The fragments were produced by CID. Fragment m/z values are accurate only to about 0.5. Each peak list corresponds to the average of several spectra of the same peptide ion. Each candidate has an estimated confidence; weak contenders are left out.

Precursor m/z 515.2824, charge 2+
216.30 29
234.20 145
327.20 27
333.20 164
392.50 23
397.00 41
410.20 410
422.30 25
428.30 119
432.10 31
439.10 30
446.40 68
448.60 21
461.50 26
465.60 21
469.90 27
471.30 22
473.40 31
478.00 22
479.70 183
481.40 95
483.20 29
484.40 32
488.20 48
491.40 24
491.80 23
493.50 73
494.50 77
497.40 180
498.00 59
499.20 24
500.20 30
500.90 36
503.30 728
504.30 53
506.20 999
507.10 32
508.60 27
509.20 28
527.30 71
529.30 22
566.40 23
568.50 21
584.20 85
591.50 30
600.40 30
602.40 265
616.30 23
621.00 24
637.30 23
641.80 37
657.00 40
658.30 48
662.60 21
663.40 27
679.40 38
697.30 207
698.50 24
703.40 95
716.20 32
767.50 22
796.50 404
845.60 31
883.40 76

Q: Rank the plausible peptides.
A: Q(pyro)GSATVGLVSK
Confidence: 99%

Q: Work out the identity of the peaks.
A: precursor-H2O++ (506.20), y_5 (503.30), b_5-H2O (410.20), b_9 (796.50), y_6 (602.40), b_8 (697.30), y_3 (333.20), y_2 (234.20), b_5 or y_4-H2O (428.30), y_7 (703.40), b_7 (584.20), b_10 (883.40), b_6 (527.30), y_4 (446.40), y_5 iso1 (504.30), b_8-H2O (679.40), b_6-H2O (509.20), b_4 (327.20)

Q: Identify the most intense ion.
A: At m/z 506.20 the ion is precursor-H2O++, which denotes the whole peptide after loss of water.

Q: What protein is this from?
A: Probable proteasome subunit alpha type-6 (SPAC6G10.04c, O14250), residues 31 to 41.